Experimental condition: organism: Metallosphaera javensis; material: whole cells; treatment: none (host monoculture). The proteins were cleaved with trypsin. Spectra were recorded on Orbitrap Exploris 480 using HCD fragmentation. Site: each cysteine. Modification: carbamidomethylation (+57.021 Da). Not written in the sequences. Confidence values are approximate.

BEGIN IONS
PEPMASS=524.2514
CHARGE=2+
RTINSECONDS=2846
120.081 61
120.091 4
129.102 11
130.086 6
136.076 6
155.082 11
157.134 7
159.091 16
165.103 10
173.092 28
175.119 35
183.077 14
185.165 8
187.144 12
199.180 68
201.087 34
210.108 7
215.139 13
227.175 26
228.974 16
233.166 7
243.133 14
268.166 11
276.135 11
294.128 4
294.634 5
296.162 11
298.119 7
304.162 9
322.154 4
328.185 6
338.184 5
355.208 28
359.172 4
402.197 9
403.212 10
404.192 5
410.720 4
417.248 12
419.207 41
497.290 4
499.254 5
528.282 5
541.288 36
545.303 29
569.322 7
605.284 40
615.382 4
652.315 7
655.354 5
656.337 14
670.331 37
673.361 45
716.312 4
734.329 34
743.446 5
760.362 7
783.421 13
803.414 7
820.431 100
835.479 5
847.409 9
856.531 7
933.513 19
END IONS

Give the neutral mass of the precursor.
1046.488 Da, the result of (m/z minus 1.00728) times 2.

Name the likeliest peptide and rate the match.
1) EAIEWPM(ox)R (0.99)

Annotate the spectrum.
419.207 (y3), 605.284 (y4), 670.331 (y5-CH4SO), 541.288 (y4-CH4SO), 175.119 (y1), 201.087 (b2), 734.329 (y5), 173.092 (a2), 355.208 (y3-CH4SO), 159.091 (imm W), 183.077 (b2-H2O), 296.162 (b3-H2O), 847.409 (y6), 294.634 (y4-NH3++), 716.312 (y5-H2O), 322.154 (y2)
Likely co-fragmented peptide: KGESPFNVVSGHLQAVGAGIK/4 at m/z 524.54, with 402.197 (b4), 499.254 (b5), 615.382 (y7), 760.362 (b7)